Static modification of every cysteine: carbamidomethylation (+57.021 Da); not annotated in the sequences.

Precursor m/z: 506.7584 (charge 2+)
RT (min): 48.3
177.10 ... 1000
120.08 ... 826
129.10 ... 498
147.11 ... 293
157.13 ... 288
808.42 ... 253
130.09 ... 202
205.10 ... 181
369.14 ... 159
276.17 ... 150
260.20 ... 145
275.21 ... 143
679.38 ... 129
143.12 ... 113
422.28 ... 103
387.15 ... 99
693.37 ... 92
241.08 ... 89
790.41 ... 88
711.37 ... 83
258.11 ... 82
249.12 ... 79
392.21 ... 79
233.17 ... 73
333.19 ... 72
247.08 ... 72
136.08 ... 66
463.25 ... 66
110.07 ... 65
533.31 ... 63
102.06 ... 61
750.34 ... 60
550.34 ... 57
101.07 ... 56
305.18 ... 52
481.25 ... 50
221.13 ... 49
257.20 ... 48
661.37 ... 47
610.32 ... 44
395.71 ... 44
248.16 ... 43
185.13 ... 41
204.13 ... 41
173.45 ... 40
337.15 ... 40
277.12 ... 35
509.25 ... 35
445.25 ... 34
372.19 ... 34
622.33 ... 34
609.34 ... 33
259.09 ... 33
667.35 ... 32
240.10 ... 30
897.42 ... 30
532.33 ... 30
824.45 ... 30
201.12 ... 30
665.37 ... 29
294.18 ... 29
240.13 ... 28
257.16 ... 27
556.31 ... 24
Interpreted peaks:
imm(Q)	101.07
imm(E)	102.06
imm(F)	120.08
y1-H2O	129.10
y1-NH3	130.09
y1	147.11
a2	177.10
b2	205.10
int EQ-H2O	240.10
int EE-H2O	241.08
int FE-CO	249.12
y2-H2O	257.20
int EQ	258.11
int EE	259.09
y2	275.21
int FK	276.17
int FE	277.12
int EEQ-H2O	369.14
int EEQ	387.15
y6-H2O^2	395.71
y3	422.28
y4-H2O	532.33
y4-NH3	533.31
y4	550.34
y5-H2O	661.37
y5	679.38
y6-H2O	790.41
y6	808.42
Call: GFEEQFKK
Match probability: 0.99
Modified residues: none | Elemental formula: C47H69N11O14 | Theoretical neutral mass: 1011.5025 Da | Precursor mass error: -0.3 ppm | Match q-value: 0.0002 | Protein match: Lipoprotein (HMPREF0397_0096, D5RA61) | Location: 123-130 | Taxon: Fusobacterium nucleatum | Order not shown by the fragments: G1-F2

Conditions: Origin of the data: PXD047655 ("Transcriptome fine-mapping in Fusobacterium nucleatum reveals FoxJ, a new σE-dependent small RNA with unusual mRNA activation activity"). The material is from Fusobacterium nucleatum subsp. nucleatum ATCC 23726. The sample: strain: ATCC 23726; material: cells; genome: NZ_CP028109.1. Proteins were subjected to digestion with trypsin. The peptide ions were fragmented by HCD; the mass spectrometer was Orbitrap Fusion.